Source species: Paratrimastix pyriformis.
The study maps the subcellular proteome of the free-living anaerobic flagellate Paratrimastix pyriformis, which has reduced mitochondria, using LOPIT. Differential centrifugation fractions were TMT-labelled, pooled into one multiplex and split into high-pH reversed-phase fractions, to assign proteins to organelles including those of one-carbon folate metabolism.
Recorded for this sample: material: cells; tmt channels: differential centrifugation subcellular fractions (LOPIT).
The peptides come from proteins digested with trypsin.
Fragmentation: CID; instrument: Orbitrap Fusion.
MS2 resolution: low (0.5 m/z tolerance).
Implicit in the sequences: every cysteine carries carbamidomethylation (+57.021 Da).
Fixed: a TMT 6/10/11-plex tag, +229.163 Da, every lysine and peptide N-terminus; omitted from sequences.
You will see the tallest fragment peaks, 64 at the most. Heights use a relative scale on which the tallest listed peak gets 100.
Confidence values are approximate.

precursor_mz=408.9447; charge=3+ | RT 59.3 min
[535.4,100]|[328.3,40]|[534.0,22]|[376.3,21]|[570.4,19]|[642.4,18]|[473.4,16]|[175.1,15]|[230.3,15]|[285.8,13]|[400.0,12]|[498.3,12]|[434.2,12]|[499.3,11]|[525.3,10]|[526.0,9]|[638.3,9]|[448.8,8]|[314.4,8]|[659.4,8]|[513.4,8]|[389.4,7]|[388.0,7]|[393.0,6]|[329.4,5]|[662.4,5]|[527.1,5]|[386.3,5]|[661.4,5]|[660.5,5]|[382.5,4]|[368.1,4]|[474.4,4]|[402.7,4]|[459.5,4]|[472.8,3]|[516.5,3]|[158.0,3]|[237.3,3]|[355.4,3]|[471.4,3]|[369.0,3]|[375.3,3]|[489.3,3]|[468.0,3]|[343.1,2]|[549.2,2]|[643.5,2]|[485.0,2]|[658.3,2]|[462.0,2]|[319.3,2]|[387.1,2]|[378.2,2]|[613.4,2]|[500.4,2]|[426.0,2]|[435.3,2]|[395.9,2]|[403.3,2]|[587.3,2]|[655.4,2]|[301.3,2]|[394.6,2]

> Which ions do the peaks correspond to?
- 285.8: y3 2+
- 328.3: b4 2+
- 376.3: y1
- 386.3: b2
- 448.8: y6 2+
- 471.4: a3
- 473.4: y2
- 474.4: y2 M+1
- 570.4: y3
- 655.4: b4

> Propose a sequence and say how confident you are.
VGIRPPK [0.95]

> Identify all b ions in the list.
b2 and b4.

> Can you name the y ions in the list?
y1, y2, y3 and y6.